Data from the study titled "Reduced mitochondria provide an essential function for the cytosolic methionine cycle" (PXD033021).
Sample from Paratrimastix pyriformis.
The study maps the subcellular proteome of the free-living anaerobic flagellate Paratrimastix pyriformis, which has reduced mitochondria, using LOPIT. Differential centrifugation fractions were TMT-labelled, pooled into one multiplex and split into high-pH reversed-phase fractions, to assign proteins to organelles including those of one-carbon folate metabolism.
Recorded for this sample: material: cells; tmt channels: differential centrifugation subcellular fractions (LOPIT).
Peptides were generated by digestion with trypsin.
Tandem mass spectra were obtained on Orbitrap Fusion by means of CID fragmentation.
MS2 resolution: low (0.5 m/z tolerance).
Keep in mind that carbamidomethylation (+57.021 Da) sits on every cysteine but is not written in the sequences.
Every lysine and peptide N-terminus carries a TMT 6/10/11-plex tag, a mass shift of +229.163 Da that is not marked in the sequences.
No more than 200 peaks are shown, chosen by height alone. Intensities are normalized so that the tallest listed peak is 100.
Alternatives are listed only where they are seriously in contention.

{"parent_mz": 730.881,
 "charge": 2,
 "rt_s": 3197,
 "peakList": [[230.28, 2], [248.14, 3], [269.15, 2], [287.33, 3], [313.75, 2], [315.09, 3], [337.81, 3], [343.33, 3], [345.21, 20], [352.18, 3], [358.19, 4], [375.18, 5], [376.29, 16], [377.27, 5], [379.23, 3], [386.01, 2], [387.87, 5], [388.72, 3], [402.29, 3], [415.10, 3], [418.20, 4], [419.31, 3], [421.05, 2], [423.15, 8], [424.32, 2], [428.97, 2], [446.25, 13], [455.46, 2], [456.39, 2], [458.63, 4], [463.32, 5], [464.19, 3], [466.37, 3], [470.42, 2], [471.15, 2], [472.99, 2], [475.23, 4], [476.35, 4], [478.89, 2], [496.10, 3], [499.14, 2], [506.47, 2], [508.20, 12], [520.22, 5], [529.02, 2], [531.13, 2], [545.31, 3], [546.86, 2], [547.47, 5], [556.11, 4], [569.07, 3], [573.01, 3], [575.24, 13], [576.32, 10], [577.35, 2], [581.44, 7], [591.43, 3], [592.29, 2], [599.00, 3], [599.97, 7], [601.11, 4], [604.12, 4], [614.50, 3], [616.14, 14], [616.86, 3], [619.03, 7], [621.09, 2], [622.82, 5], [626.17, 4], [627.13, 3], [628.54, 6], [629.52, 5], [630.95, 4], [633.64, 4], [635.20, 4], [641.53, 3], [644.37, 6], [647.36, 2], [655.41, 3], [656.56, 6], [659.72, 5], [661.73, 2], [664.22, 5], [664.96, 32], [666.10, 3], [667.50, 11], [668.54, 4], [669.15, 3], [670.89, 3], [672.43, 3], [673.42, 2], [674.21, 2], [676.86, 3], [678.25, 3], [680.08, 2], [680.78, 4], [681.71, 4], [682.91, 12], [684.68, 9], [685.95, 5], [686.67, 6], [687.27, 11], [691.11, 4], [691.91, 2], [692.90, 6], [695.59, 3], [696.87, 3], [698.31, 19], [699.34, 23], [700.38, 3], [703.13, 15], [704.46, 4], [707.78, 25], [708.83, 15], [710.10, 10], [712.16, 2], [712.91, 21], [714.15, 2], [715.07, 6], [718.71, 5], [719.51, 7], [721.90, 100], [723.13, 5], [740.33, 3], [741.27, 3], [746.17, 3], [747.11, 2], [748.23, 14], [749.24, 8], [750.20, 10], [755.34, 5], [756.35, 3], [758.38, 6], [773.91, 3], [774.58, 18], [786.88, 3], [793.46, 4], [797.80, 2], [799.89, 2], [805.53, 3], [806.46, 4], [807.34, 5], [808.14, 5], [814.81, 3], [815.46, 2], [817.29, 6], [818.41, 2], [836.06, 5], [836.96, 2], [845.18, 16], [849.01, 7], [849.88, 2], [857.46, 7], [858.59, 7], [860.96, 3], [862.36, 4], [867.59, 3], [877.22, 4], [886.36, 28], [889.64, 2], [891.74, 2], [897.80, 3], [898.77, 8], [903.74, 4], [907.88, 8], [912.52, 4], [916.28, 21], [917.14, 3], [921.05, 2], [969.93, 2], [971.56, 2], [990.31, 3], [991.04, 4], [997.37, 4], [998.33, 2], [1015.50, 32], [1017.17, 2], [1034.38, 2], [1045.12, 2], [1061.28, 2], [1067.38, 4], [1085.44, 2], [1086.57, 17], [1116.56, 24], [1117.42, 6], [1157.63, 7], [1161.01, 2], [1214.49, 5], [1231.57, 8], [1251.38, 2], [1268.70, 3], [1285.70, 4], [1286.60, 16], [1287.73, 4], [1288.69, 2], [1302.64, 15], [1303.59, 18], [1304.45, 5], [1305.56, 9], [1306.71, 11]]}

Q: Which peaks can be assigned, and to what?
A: y3 +AER 375.18, y5 +VA 545.31, y7 +AA 687.27, y8 +A 758.38, y9 +Q 886.36, y10 +E 1015.50, y10^2+ 508.20, y11 +T 1116.56, b1 +D 345.21, b3 +TE 575.24, b9 1086.57, b10 +A 1157.63, b11 +E 1286.60, a2 418.20, y4 or b2 446.25, p-H2O^2+ 721.90, y11 M+1 1117.42, b11 M+1 1287.73

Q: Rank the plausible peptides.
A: {"DTEQAAAVAAER": "99%"}

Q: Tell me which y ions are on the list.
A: y3, y5, y7, y8, y9, y10 and y11.

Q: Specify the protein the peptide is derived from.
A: Carboxy-terminal kinesin 2 (PAPYR_1729, A0ABQ8UR52), residues 901 to 912.

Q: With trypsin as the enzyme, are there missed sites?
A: Zero missed sites.

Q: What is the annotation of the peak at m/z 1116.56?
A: At m/z 1116.56: y11, corresponding to the last 11 residues (TEQAAAVAAER), charge 1+.